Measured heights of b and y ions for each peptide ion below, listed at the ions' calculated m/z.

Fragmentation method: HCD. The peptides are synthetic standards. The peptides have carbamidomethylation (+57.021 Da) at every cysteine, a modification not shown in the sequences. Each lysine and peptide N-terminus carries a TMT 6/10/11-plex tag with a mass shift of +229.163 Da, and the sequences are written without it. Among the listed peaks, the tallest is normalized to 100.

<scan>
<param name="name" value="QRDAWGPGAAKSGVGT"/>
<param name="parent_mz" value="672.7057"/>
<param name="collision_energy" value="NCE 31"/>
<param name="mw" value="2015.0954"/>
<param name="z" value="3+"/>
<mass_to_charge>120.066 177.087 257.669 315.182 350.701 358.229 420.209 443.740 472.251 520.777 537.311 549.288 565.822 584.807 620.325 629.357 700.394 777.467 798.954 829.944 842.470 848.504 870.981 886.473 919.541 920.515 943.495 976.562 1073.615 1130.637 1387.753</mass_to_charge>
<rel>3 9 6 100 12 6 6 18 35 15 35 18 18 29 15 9 6 15 12 3 6 18 12 9 6 6 15 9 12 9 6</rel>
<annotation>"y1" "y2" "b2++" "b3++" "b4++" "b1" "y5" "b5++" "b6++" "b7++" "y10++" "b8++" "y11++" "b9++" "b10++" "b3" "b4" "y6" "b11++" "y15++" "b12++" "y7" "b13++" "b5" "y8" "b14++" "b6" "y9" "y10" "y11" "y13"</annotation>
</scan>

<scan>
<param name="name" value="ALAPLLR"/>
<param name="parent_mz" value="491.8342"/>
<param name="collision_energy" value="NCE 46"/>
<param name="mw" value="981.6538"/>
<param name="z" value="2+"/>
<mass_to_charge>175.119 288.203 301.207 414.291 485.328 498.340 569.377 582.381 682.461 695.465</mass_to_charge>
<rel>59 5 38 46 100 12 5 9 6 9</rel>
<annotation>"y1" "y2" "b1" "b2" "b3" "y4" "y5" "b4" "y6" "b5"</annotation>
</scan>

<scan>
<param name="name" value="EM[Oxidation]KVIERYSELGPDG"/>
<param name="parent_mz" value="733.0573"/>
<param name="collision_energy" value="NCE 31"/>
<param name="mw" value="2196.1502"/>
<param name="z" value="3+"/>
<mass_to_charge>191.066 288.119 345.140 359.213 432.257 458.225 481.791 538.333 602.854 680.905 805.952 846.462 870.474 919.980 927.016 955.526 993.464 1122.506 1235.590 1334.659</mass_to_charge>
<rel>4 100 61 14 7 11 11 11 14 7 4 11 29 7 25 36 7 4 7 4</rel>
<annotation>"y2" "y3" "y4" "b1" "b3++" "y5" "b4++" "b5++" "b6++" "b7++" "b9++" "y13++" "b10++" "y14++" "b11++" "b12++" "y9" "y10" "y11" "y12"</annotation>
</scan>

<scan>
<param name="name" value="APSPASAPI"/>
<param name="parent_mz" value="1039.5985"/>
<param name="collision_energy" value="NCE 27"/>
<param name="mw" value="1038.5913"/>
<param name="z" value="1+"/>
<mass_to_charge>229.155 301.207 398.260 485.292 555.314 642.346 653.382 739.398 740.414 811.451 908.504</mass_to_charge>
<rel>4 23 3 25 15 1 17 36 29 100 2</rel>
<annotation>"y2" "b1" "b2" "b3" "y6" "y7" "b5" "y8" "b6" "b7" "b8"</annotation>
</scan>

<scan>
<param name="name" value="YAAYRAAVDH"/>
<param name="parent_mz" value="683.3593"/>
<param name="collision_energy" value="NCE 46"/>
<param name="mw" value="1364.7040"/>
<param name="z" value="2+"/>
<mass_to_charge>156.077 271.104 370.172 393.234 427.740 441.209 463.258 464.271 498.777 512.246 535.308 548.311 605.825 698.371 854.472</mass_to_charge>
<rel>100 26 5 27 11 3 5 33 4 3 57 3 7 17 2</rel>
<annotation>"y1" "y2" "y3" "b1" "b5++" "y4" "b6++" "b2" "b7++" "y5" "b3" "b8++" "b9++" "b4" "b5"</annotation>
</scan>

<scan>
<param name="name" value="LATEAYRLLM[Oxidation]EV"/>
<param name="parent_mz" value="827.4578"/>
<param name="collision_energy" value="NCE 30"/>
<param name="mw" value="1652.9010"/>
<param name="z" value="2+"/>
<mass_to_charge>343.254 394.164 414.291 515.339 517.795 574.337 630.879 644.382 704.397 715.419 768.918 878.482 939.497 1010.534 1139.577 1240.624 1311.661</mass_to_charge>
<rel>100 23 55 18 30 19 36 46 34 36 77 20 8 29 10 18 41</rel>
<annotation>"b1" "y3" "b2" "b3" "b7++" "b8++" "b9++" "b4" "b10++" "b5" "b11++" "b6" "y7" "y8" "y9" "y10" "y11"</annotation>
</scan>

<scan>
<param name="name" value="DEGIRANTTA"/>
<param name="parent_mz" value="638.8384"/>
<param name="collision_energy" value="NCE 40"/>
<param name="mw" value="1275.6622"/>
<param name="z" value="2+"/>
<mass_to_charge>191.103 292.150 345.197 400.727 436.245 474.240 493.267 531.261 543.791 594.315 633.331 644.345 746.416 800.446 803.437 932.480 985.526</mass_to_charge>
<rel>37 3 96 54 6 49 15 100 11 22 10 82 3 3 43 77 3</rel>
<annotation>"y2" "y3" "b1" "b5++" "b6++" "b2" "b7++" "b3" "b8++" "b9++" "y6" "b4" "y7" "b5" "y8" "y9" "b7"</annotation>
</scan>

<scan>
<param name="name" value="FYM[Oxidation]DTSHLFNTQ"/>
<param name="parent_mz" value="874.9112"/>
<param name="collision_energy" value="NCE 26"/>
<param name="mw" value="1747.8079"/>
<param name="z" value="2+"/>
<mass_to_charge>147.076 248.124 362.167 377.239 509.235 540.302 564.255 620.797 622.320 687.337 694.331 751.353 759.378 801.877 802.364 846.410 903.412 947.458 990.444 1062.485 1127.503 1209.521 1240.587 1372.584 1387.655 1501.698</mass_to_charge>
<rel>5 13 7 5 12 3 93 94 9 2 77 100 10 57 45 4 9 8 25 3 30 1 26 3 11 2</rel>
<annotation>"y1" "y2" "y3" "b1" "y4" "b2" "b7++" "b8++" "y5" "b3" "b9++" "b10++" "y6" "b11++" "b4" "y7" "b5" "y8" "b6" "y9" "b7" "y10" "b8" "y11" "b9" "b10"</annotation>
</scan>

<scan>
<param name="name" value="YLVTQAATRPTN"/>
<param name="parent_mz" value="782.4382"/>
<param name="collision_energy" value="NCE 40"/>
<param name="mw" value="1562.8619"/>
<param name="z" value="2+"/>
<mass_to_charge>133.061 234.108 331.161 393.234 487.262 506.318 588.310 605.386 617.361 659.347 706.434 716.411 730.384 834.492 858.443 905.529 959.490 976.567 1058.559 1077.614 1171.643</mass_to_charge>
<rel>3 13 31 100 4 65 3 42 9 4 16 2 6 14 4 12 10 6 9 4 6</rel>
<annotation>"y1" "y2" "y3" "b1" "y4" "b2" "y5" "b3" "b9++" "y6" "b4" "b11++" "y7" "b5" "y8" "b6" "y9" "b7" "y10" "b8" "y11"</annotation>
</scan>

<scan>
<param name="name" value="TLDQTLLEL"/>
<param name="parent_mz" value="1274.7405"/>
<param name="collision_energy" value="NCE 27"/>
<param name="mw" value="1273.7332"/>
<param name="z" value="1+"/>
<mass_to_charge>331.218 444.302 559.329 687.387 788.435 901.519 1014.603 1143.646</mass_to_charge>
<rel>8 15 74 25 48 84 94 100</rel>
<annotation>"b1" "b2" "b3" "b4" "b5" "b6" "b7" "b8"</annotation>
</scan>

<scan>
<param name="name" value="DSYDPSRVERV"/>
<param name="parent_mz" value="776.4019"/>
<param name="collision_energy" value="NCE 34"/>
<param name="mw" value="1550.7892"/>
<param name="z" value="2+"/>
<mass_to_charge>274.187 345.197 403.230 421.746 432.229 502.298 525.756 595.292 604.307 639.812 710.319 717.862 842.484 1207.607 1278.616</mass_to_charge>
<rel>8 14 2 30 5 3 1 6 23 4 100 18 39 2 2</rel>
<annotation>"y2" "b1" "y3" "y7++" "b2" "y4" "b7++" "b3" "y10++" "b9++" "b4" "b10++" "y7" "y10" "b9"</annotation>
</scan>